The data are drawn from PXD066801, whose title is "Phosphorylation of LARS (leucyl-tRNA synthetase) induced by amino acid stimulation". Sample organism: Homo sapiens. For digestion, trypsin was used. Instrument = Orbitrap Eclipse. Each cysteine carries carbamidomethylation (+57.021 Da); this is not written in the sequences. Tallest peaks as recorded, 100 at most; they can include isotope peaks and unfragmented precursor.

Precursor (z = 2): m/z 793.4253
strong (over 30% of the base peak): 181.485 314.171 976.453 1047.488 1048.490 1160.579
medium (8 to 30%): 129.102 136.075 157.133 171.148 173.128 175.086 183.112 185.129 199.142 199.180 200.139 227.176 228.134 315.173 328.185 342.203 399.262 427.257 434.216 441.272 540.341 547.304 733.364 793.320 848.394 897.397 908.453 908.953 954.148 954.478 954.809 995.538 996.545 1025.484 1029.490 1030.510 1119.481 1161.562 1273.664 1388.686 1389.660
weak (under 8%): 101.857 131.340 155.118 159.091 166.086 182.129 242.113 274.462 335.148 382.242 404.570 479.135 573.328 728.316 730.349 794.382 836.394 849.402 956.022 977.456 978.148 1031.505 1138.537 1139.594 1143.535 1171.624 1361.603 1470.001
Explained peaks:
mz,ion
171.15,a2
199.14,b2
314.17,b3
315.17,b3 13C
399.26,a4
427.26,b4
540.34,b5
733.36,y7
1029.49,y10-NH3
Proposed sequence: VVDLLNQAALITNDS
Confidence: favoured